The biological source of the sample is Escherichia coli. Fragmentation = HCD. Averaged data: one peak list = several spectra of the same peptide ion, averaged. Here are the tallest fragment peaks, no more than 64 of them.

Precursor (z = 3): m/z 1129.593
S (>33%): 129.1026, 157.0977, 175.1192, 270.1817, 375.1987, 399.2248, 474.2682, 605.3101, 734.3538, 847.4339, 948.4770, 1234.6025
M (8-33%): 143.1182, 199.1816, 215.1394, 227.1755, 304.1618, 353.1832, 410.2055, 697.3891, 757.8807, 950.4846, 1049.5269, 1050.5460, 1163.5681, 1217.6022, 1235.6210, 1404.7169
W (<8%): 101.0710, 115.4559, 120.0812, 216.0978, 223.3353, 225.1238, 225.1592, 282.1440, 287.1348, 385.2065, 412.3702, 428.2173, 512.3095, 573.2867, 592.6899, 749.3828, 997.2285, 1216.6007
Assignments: y1 +R at 175.1192, y2 +E at 304.1618, y3 +A at 375.1987, y4 +V at 474.2682, y5 +M at 605.3101, y6 +E at 734.3538, y7 +L at 847.4339, y8 +T at 948.4770, y9 +T at 1049.5269, y10 +N at 1163.5681, y11 +A at 1234.6025, y13 +GI at 1404.7169, y2-NH3 at 287.1348, y11-H2O at 1216.6007, y11-NH3 at 1217.6022, y14-H2O^2+ at 757.8807, internal LL-CO at 199.1816, internal TL at 215.1394, internal NT at 216.0978, internal LL at 227.1755, internal VLG at 270.1817, internal DVLG at 385.2065, internal VLGE at 399.2248, internal ELQG at 428.2173, immonium Q at 101.0710, y9 iso1 at 1050.5460, y11 iso1 at 1235.6210
Suggested sequence: M[Oxidation]QREDVLGEALKLLELQGIANTTLEMVAER
Estimated confidence: good, 85%
Not ruled out: something else, speculative, 15%
Mods: oxidation on M1; Calculated mass: 3385.7585 Da; Cleavages seen: 12 of 29; Order not fixed by the main ion series: M1-Q17, G18-I19